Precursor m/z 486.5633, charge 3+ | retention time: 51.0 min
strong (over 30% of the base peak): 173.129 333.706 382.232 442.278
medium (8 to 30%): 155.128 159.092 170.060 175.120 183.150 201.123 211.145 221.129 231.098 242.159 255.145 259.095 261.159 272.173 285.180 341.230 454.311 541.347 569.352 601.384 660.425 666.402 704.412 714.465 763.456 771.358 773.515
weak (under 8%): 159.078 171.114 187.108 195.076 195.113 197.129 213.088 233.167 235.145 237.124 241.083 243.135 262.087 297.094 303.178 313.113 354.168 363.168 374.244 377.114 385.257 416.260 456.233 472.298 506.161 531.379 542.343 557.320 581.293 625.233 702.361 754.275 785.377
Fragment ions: y1 at 175.120 | a2 at 221.129 | y2-NH3 at 255.145 | y2 at 272.173 | b3 at 363.168 | internal-NM[+15.9949]D at 377.114 | y3 at 385.257 | y4 at 442.278 | internal-NM[+15.9949]DE at 506.161 | y5 at 541.347 | b5 at 625.233 | y6 at 704.412 | b6 at 754.275
Top candidate: TFNM[+15.9949]DEYVGLPR - secure, 99%
Molecular formula: C64H96N16O21S; Calculated monoisotopic mass: 1456.6657 Da; Share of listed intensity explained: 28%; Backbone bonds with an ion: 8 of 11; Precursor neutral mass: 1456.668 Da; Order not shown by the fragments: T1-N3, M4-D5

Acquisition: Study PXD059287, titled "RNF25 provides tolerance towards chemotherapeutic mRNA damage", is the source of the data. The specimen is from Homo sapiens. Experimental condition: strain: HAP1; material: cells; dose: 5 µM; time: 4 hours; extract: diGly (ubiquitin remnant) peptide enrichment. Proteolysis: trypsin. Instrument: Q Exactive Plus (fragmentation by HCD).